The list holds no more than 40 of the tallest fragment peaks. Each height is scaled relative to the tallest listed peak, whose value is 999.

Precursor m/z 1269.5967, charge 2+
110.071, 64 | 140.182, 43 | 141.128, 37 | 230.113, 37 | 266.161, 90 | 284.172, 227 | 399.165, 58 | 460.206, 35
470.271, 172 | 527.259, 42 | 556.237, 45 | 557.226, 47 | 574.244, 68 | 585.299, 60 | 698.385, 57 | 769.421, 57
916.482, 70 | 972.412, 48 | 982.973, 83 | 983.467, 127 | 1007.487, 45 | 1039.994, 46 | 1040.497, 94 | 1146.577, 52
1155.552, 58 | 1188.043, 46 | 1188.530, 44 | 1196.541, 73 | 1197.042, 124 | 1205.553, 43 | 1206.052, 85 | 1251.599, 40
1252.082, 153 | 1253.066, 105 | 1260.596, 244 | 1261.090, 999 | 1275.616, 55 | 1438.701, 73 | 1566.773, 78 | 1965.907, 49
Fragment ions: precursor-NH3^2+ = 1261.090, precursor-H2O^2+ = 1260.596, y2 = 284.172, y4 = 470.271, y16^2+ M+1 = 983.467, y20-NH3^2+ = 1197.042, y17^2+ M+1 = 1040.497, y2-H2O = 266.161, y20^2+ M+1 = 1206.052, y16^2+ = 982.973, y13 = 1566.773, b20^2+ = 1196.541, y12 = 1438.701, y8 = 916.482, b5 = 574.244, immonium H = 110.071, y5 = 585.299, internal PWD = 399.165, y6 = 698.385, y7 = 769.421, y11 = 1275.616, y10 = 1146.577, b8 = 972.412, b5-NH3 = 557.226, y17^2+ = 1039.994, b20-NH3^2+ = 1188.043, b5-H2O = 556.237, y20^2+ = 1205.553, internal PWDK = 527.259, b2 = 230.113, b4 = 460.206
Hits:
1. QTTENPWDKYETEFALDSVHK (prob. 99%)
Mass error: +3.1 ppm
Protein match: Small ribosomal subunit protein bS1 (Celly_0178, F0RGI8)
Position in protein: 480-500
Precursor neutral mass: 2537.179 Da

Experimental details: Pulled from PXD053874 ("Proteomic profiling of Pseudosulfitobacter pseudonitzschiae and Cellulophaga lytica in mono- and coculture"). Species listed for the study: Cellulophaga lytica and Pseudosulfitobacter pseudonitzschiae. Sample conditions: material: cells from agar colonies; medium: RMAR agar (1.2% agar). Proteolysis was carried out with trypsin. The instrument was Orbitrap Exploris 480, and the fragmentation method was HCD.